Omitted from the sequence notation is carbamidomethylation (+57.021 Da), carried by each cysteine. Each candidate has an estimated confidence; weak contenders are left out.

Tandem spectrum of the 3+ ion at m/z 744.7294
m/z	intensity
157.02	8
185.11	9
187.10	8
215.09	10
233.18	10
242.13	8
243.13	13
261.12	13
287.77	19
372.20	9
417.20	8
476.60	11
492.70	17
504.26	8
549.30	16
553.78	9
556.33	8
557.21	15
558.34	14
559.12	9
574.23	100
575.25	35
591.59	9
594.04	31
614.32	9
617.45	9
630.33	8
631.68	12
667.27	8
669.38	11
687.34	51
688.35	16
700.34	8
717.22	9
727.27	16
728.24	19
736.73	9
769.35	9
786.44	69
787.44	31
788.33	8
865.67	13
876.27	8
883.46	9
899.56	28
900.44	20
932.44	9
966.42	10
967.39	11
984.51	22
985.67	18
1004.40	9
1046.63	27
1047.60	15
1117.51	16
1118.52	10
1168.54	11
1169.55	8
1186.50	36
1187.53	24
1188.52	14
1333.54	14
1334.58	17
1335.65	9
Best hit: [Formyl]-KGQVDLVDTMAFLVIPNSTR (65%)
Precursor neutral mass: 2231.166 Da
Fragment assignments:
b1 157.02
y5++ 287.77
b9++ 492.70
b10-H2O++ 549.30
b5 556.33
y5-NH3 557.21
y5 574.23
y5 iso1 575.25
b11++ 594.04
b12++ 667.27
b6 669.38
y6 687.34
y6 iso1 688.35
y7-NH3 769.35
y7 786.44
y7 iso1 787.44
b8 883.46
y8 899.56
y8 iso1 900.44
b9-H2O 966.42
b9-NH3 967.39
b9 984.51
y9 1046.63
y9 iso1 1047.60
y10 1117.51
y10 iso1 1118.52
b11-H2O 1168.54
b11-H2O iso1 1169.55
b11 1186.50
b11 iso1 1187.53
b12 1333.54

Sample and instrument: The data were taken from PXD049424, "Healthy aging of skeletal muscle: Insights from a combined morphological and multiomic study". Origin (species): Homo sapiens. Sample conditions: material: skeletal muscle biopsy; clinical group: healthy (no neuromuscular disorder); extract: whole tissue protein lysate, tryptic digest. The proteins underwent trypsin digestion. For these measurements the instrument was Orbitrap Fusion Lumos and fragmentation was done by HCD. Fragment masses are of low resolution, good to about 0.5 m/z.